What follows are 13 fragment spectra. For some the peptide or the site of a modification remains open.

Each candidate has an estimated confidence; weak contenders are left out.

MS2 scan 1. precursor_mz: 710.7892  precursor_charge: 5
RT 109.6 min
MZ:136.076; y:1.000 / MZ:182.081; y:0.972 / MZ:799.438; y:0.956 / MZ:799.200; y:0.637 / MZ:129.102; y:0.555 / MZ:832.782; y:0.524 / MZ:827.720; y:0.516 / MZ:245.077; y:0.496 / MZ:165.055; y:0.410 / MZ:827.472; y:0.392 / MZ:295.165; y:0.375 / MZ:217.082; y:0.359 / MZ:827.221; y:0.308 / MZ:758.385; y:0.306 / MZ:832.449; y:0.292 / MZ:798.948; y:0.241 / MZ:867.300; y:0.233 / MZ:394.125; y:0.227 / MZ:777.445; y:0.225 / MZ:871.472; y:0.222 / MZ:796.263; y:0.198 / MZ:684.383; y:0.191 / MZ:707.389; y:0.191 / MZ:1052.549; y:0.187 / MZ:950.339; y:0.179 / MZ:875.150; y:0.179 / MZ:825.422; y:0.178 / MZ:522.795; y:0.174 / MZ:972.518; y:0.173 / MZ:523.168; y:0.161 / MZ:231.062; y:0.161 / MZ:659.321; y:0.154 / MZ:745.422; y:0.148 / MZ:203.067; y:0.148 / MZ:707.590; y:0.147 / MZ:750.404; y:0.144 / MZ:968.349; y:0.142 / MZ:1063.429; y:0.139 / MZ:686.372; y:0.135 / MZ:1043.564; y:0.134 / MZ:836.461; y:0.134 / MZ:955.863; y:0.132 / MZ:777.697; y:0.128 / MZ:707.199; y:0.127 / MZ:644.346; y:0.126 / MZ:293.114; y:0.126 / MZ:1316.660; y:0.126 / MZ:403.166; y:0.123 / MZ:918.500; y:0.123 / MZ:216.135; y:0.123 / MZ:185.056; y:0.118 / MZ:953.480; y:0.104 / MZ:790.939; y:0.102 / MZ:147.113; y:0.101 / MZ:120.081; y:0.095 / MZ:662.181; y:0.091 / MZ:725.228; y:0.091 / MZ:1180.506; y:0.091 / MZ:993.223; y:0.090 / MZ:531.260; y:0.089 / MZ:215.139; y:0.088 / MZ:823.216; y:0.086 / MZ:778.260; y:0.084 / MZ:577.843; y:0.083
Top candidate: unassigned

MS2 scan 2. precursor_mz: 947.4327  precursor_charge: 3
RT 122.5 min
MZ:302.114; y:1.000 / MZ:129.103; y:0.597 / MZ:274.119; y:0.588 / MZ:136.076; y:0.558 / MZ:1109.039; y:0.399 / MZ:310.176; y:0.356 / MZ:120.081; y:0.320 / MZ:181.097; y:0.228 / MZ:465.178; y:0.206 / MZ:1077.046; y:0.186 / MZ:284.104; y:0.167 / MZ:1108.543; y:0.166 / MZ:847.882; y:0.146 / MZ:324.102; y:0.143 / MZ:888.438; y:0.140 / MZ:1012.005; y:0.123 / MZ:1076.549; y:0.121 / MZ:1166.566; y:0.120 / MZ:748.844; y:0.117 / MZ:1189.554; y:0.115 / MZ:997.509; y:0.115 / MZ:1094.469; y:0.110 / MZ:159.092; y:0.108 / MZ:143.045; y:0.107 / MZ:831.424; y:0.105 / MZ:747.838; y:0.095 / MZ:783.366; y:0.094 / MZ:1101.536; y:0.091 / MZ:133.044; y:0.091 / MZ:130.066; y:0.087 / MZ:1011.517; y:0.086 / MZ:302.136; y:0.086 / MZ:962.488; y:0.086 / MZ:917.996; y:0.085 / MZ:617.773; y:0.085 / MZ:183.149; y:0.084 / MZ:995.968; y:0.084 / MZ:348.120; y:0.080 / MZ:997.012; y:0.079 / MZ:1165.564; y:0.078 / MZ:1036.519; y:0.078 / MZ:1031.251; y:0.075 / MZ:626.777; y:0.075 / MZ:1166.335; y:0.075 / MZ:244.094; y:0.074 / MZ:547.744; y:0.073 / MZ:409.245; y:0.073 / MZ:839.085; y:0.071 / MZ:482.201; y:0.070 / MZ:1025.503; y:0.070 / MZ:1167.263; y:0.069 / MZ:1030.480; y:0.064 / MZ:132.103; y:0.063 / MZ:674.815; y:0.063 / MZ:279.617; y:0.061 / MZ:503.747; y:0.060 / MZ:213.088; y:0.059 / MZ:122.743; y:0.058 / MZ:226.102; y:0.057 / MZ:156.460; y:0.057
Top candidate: unidentified

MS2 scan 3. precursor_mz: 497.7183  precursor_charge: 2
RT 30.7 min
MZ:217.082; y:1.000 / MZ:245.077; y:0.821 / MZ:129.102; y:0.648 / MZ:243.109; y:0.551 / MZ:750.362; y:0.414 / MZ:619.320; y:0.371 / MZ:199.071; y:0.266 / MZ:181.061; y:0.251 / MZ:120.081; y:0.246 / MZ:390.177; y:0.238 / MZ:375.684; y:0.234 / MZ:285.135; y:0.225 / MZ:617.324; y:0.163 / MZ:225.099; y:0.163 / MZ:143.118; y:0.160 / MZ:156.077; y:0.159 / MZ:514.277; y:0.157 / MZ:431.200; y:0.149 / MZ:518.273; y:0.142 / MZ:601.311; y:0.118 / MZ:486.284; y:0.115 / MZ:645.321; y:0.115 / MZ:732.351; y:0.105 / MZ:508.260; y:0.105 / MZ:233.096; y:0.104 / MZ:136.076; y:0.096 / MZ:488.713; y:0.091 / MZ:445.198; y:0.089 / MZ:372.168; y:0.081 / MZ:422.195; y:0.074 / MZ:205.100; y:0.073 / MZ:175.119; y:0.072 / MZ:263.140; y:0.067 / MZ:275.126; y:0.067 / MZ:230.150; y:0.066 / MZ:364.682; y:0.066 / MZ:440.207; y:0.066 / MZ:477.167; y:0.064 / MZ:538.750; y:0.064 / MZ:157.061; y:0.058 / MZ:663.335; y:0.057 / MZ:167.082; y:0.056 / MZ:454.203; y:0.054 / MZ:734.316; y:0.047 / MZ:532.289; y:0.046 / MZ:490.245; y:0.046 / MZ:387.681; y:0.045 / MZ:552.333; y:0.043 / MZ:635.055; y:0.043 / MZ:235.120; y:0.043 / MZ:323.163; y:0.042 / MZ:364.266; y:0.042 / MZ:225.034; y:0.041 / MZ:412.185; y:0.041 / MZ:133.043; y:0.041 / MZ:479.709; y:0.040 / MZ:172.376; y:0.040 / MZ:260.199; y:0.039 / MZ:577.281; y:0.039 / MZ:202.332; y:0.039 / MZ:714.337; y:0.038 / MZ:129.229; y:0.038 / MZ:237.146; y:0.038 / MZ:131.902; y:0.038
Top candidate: DEMTKFHS
Certainty: confident, 99%
Identified fragments: imm F = 120.081 | int. MT-CO = 205.100 | a2 = 217.082 | y2-H2O = 225.099 | int. TK = 230.150 | int. MT = 233.096 | y2 = 243.109 | b2 = 245.077 | int. FH = 285.135 | y3-H2O = 372.168 | y6++ = 375.684 | y3 = 390.177 | y7-H2O++ = 431.200 | y7++ = 440.207 | b7++ = 445.198 | b4 = 477.167 | prec-H2O++ = 488.713 | int. MTKF = 508.260 | int. TKFH = 514.277 | y4 = 518.273 | y5-H2O = 601.311 | y5 = 619.320 | y6-H2O = 732.351 | b6-H2O = 734.316 | y6 = 750.362

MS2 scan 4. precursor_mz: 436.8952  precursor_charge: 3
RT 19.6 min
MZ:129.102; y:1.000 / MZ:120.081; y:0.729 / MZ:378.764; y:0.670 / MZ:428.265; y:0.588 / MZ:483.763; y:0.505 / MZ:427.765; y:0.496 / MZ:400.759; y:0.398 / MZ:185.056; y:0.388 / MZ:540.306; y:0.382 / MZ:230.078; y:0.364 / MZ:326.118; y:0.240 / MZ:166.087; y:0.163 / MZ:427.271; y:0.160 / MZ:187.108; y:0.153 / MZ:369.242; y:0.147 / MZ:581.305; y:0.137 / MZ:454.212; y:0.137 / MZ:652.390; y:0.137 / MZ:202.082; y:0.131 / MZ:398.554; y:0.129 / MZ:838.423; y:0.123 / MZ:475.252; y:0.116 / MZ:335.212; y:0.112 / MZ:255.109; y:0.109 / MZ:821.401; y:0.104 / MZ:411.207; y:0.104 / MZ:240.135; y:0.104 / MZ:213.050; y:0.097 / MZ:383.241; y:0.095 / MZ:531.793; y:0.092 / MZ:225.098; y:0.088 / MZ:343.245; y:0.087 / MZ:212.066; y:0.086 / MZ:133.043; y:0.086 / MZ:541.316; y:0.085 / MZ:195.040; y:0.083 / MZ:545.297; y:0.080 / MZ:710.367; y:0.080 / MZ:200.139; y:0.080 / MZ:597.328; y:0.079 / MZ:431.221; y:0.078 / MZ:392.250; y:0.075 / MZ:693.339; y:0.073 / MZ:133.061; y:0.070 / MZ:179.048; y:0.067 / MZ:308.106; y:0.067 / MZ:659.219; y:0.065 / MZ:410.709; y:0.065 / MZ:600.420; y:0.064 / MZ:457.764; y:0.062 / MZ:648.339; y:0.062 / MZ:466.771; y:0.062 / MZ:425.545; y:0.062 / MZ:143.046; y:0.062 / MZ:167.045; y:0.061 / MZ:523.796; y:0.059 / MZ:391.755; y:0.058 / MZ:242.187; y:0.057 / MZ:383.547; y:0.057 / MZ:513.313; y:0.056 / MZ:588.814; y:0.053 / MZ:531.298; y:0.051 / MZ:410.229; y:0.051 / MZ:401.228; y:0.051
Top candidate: DNIKQQKKC[Carbamidomethyl]F
Certainty: confident, 99%
Identified fragments: imm F = 120.081 | imm C(cam) = 133.043 | y1 = 166.087 | a2 = 202.082 | b2-H2O = 212.066 | b2-NH3 = 213.050 | b2 = 230.078 | y2-H2O = 308.106 | y2 = 326.118 | y9+++ = 398.554 | y6-NH3++ = 411.207 | prec-NH3+++ = 431.221 | y3 = 454.212 | y7-NH3++ = 475.252 | y7++ = 483.763 | int. KQQK = 513.313 | y8-NH3++ = 531.793 | y8++ = 540.306 | b5-H2O = 581.305 | y9-NH3++ = 588.814 | y9++ = 597.328 | y5-NH3 = 693.339 | y5 = 710.367 | y6-NH3 = 821.401 | y6 = 838.423

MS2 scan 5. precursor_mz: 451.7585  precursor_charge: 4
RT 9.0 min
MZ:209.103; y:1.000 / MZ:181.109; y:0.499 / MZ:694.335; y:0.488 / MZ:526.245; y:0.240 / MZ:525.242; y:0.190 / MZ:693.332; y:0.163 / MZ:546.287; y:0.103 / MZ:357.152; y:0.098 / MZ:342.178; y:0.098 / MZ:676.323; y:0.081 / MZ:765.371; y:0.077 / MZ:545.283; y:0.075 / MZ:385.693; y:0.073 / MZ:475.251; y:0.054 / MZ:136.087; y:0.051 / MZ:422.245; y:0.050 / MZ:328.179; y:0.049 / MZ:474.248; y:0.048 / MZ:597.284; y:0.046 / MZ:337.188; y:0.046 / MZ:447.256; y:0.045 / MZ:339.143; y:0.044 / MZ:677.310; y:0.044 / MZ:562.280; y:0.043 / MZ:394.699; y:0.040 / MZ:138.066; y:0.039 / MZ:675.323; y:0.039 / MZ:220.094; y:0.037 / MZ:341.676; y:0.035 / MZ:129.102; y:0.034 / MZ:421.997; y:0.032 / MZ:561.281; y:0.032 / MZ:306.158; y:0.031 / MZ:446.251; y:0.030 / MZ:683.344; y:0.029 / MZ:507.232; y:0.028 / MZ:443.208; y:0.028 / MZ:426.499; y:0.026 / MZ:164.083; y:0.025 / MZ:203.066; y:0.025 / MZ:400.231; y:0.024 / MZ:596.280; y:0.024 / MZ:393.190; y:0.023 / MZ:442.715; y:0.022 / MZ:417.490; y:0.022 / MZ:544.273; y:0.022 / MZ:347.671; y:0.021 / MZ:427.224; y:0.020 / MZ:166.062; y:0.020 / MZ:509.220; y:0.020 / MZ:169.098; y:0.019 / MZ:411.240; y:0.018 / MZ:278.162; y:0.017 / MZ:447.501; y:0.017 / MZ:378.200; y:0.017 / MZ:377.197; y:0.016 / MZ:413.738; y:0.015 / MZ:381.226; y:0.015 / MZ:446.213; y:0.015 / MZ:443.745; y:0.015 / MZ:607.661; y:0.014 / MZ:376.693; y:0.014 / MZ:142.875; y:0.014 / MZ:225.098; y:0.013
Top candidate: no reliable match

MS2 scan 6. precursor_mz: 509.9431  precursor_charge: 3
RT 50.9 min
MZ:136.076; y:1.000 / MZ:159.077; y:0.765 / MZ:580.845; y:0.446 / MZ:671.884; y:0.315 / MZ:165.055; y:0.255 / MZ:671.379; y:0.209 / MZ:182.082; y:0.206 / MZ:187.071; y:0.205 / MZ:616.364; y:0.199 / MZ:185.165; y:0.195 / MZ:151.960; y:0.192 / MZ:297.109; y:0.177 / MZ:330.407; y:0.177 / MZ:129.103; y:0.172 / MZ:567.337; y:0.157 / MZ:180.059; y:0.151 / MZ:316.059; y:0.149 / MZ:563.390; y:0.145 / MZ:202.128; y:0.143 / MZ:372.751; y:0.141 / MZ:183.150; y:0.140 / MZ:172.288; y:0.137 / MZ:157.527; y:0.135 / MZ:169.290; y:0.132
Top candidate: DAYARSKVKLVDY
Certainty: fairly confident, 90%
Identified fragments: imm Y = 136.076 | a2 = 159.077 | y1 = 182.082 | b2 = 187.071 | y2 = 297.109 | y10-H2O++ = 580.845 | b11++ = 616.364 | y11++ = 671.379 | y11++ 13C = 671.884

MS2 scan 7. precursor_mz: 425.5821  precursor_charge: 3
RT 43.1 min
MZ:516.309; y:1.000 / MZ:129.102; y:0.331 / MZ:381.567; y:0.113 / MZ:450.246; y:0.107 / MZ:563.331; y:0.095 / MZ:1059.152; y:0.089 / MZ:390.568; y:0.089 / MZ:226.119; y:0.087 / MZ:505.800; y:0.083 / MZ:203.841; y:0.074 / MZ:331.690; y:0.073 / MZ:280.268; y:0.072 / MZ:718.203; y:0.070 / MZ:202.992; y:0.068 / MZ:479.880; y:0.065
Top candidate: DKGGRVVIFQR
Certainty: fairly confident, 90%
Identified fragments: b2-H2O = 226.119 | y3 = 450.246 | y9++ = 516.309 | y4 = 563.331

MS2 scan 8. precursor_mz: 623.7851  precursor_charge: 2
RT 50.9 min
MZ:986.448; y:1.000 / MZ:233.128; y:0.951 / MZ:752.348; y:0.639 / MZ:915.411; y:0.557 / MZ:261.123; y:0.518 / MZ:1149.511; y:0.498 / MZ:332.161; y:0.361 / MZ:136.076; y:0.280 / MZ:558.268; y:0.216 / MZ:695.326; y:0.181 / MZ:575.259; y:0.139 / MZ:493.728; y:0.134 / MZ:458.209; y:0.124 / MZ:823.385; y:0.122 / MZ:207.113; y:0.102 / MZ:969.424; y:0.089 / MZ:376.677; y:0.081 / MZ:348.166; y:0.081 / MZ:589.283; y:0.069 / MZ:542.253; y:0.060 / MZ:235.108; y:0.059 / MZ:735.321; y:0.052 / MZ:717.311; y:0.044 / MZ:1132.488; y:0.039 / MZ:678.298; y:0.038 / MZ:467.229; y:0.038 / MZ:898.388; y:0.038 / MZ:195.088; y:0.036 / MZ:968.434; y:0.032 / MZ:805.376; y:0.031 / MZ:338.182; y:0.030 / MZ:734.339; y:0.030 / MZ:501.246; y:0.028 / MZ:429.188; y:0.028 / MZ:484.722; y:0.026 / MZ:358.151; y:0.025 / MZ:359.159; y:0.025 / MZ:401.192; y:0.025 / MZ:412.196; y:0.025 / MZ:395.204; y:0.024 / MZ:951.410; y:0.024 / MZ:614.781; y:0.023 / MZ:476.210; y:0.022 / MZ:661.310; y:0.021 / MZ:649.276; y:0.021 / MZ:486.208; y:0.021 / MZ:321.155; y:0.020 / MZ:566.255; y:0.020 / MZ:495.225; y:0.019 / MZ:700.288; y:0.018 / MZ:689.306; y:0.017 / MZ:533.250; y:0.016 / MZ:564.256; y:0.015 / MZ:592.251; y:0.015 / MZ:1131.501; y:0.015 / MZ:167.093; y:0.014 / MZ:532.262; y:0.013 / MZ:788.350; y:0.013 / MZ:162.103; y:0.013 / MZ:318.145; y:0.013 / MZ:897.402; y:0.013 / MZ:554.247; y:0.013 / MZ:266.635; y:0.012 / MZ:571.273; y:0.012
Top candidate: unassigned

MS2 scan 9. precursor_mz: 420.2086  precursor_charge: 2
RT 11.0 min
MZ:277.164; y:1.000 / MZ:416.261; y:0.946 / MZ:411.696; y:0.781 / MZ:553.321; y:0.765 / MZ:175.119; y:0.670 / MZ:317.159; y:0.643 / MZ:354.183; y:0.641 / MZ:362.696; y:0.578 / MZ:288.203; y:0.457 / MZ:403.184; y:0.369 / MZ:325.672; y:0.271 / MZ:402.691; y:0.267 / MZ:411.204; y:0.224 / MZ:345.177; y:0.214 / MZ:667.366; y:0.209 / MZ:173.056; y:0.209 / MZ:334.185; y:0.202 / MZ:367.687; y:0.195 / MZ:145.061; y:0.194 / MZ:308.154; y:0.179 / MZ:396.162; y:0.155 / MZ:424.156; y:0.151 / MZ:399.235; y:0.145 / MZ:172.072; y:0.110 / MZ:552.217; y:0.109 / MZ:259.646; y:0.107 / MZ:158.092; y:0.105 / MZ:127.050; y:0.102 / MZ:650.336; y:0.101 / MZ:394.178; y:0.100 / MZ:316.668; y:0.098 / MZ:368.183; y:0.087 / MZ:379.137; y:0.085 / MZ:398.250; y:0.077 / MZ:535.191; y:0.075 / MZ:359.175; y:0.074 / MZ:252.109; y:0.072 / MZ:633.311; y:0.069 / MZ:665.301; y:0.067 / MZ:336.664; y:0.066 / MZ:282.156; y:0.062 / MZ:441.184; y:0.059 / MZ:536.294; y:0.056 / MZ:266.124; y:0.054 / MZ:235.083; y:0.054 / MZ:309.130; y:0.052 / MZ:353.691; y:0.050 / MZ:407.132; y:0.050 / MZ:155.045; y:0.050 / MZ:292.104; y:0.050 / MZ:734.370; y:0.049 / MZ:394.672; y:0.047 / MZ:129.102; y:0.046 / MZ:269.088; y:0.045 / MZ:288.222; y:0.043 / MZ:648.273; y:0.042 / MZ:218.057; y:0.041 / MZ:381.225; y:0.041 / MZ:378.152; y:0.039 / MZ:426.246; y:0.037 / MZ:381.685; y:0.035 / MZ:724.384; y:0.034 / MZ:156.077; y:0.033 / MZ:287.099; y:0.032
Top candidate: DGNHQLR
Certainty: confident, 98%
Identified fragments: a2 = 145.061 | b2-H2O = 155.045 | y1-NH3 = 158.092 | int. GN = 172.072 | b2 = 173.056 | y1 = 175.119 | int. NH = 252.109 | int. HQ = 266.124 | b3-H2O = 269.088 | y4++ = 277.164 | b3 = 287.099 | y2 = 288.203 | int. GNH = 309.130 | y5-NH3++ = 325.672 | y5++ = 334.185 | y6-NH3++ = 354.183 | y6++ = 362.696 | a4 = 396.162 | y3-H2O = 398.250 | y3-NH3 = 399.235 | b4-NH3 = 407.132 | prec-H2O++ = 411.204 | prec-NH3++ = 411.696 | y3 = 416.261 | b4 = 424.156 | b5-NH3 = 535.191 | y4-NH3 = 536.294 | b5 = 552.217 | y4 = 553.321 | b6-NH3 = 648.273 | y5-NH3 = 650.336 | b6 = 665.301 | y5 = 667.366 | y6 = 724.384

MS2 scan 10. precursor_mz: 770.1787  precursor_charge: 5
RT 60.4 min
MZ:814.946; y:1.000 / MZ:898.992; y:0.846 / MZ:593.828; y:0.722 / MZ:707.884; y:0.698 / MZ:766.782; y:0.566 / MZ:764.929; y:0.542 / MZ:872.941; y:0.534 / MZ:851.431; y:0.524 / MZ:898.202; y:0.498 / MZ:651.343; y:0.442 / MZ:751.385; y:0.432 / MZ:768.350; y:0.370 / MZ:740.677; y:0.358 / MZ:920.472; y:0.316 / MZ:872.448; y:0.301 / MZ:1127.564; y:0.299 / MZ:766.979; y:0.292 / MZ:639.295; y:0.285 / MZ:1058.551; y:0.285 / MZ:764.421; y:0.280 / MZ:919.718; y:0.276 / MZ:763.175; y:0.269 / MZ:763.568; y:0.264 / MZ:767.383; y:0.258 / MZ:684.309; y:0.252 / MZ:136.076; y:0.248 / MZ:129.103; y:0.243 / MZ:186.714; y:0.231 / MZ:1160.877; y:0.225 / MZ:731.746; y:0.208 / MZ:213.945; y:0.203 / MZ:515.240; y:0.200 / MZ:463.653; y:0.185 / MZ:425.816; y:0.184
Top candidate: DGSTSYKREFTSHVHGTC[Carbamidomethyl]PATLIDSGRTPFKHTR
Certainty: tentative, 60%
Other contenders: something else, tentative, 40%
Identified fragments: imm Y = 136.076 | y10++ = 593.828 | y11++ = 651.343 | b18+++ = 684.309 | y12++ = 707.884 | y20+++ = 751.385 | y13++ = 764.421 | prec-NH3^5 = 766.782 | prec-NH3^5 13C = 766.979 | y14++ = 814.946 | y16++ = 898.992

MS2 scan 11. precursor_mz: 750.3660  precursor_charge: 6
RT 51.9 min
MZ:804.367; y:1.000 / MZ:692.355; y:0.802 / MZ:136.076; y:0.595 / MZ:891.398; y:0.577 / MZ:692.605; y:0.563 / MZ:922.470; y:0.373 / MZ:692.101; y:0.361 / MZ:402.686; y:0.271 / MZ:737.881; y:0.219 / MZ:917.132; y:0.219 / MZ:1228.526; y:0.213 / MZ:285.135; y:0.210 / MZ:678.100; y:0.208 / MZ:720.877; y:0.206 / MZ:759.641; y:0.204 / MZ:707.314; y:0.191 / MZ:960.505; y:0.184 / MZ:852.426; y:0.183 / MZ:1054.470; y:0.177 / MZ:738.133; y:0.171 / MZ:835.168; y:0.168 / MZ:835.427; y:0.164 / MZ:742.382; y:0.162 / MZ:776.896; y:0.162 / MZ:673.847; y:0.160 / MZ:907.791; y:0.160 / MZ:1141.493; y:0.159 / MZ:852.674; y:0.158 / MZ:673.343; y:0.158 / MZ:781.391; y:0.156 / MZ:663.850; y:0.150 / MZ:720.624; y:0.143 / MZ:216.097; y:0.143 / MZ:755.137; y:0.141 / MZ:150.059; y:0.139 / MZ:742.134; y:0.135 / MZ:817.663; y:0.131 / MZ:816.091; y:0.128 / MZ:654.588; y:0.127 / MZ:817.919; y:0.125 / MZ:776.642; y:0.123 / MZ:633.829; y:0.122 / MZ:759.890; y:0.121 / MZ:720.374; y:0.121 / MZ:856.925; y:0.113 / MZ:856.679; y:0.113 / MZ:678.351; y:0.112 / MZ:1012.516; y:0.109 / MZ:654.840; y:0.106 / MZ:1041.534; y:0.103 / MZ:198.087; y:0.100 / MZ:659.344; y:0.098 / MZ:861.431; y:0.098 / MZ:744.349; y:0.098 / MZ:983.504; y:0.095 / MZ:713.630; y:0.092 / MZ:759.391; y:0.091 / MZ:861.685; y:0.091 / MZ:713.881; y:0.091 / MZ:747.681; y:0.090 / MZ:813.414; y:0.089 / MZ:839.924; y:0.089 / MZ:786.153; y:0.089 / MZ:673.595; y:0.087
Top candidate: unknown

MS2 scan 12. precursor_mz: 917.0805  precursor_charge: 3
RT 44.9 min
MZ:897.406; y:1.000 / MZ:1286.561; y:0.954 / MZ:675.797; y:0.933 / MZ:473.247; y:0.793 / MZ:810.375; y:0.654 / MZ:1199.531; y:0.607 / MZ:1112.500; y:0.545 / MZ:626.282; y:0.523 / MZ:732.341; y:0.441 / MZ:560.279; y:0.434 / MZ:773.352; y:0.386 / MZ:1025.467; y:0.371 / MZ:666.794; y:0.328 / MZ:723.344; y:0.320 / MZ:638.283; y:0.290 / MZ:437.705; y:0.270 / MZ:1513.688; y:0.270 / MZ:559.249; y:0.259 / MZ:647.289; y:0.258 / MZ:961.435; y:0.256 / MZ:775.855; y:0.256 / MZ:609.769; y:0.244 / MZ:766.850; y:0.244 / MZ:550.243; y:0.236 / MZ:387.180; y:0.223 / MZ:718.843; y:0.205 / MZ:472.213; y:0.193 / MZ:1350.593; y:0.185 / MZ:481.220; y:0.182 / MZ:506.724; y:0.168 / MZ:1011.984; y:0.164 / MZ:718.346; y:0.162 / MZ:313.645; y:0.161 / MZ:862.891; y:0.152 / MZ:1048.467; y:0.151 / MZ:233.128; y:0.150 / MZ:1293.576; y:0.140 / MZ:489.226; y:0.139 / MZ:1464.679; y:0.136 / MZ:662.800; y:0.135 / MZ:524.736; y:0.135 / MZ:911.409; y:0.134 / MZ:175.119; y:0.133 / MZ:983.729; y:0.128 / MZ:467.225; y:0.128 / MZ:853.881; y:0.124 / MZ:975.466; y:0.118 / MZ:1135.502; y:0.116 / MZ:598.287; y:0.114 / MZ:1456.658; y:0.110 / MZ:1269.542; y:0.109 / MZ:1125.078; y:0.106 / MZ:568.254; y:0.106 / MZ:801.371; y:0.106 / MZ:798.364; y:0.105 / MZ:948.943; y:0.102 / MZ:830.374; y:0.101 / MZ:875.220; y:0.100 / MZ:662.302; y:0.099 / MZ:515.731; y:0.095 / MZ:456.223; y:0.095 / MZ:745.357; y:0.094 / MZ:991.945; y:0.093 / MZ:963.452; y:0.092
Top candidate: none found

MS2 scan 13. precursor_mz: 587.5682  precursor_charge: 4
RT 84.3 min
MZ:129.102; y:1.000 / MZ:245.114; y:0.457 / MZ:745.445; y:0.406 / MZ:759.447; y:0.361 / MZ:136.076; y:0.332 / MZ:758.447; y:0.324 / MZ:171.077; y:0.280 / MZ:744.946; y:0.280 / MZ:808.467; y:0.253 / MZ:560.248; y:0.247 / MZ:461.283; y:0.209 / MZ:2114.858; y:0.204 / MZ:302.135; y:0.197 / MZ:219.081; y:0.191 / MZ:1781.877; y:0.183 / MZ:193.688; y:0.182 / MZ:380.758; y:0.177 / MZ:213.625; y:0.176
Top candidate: DMKANTATEALKNITEKDLLK
Certainty: tentative, 60%
Other contenders: something else, tentative, 40%
Identified fragments: y1-H2O = 129.102 | a2 = 219.081 | int. ATE = 302.135 | b5 = 560.248 | y6 = 745.445 | y14++ = 808.467

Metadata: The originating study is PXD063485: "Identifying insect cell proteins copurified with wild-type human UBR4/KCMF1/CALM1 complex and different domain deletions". Derived from Trichoplusia ni. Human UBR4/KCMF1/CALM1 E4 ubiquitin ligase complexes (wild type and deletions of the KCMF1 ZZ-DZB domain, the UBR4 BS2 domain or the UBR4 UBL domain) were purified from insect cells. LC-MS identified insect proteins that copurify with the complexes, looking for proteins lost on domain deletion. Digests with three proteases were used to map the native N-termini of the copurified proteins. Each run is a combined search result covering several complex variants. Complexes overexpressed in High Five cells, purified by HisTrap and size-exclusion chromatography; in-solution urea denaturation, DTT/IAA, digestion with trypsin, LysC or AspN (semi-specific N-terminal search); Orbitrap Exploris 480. The sample: strain: High Five cells; material: purified recombinant human UBR4/KCMF1/CALM1 complex with copurified insect proteins; extract: HisTrap affinity and size-exclusion purification. Proteolysis: Asp-N. The instrument in this experiment was Orbitrap Exploris 480; ions were fragmented by HCD.